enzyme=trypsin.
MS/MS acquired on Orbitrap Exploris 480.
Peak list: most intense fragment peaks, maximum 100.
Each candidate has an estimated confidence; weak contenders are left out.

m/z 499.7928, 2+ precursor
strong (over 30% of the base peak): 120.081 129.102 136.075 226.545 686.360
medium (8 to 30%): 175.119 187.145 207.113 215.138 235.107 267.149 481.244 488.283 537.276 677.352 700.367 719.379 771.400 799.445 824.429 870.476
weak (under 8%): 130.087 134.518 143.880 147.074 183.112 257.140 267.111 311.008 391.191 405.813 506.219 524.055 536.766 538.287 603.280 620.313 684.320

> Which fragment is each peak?
y1 +R 175.12
y5 686.36
y6 +L 799.45
y7 +A 870.48
b2-NH3 183.11

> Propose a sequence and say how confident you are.
1) KALPEVWR (98%)

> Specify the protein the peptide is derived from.
Metal-dependent protein hydrolase (DAEQUDRAFT_719831, A0A165UB25, Daedalea quercina), residues 353 to 360 (not unique: other genes encoding it, 1).

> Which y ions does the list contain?
y1, y5, y6 and y7.

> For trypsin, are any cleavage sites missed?
1: after K1.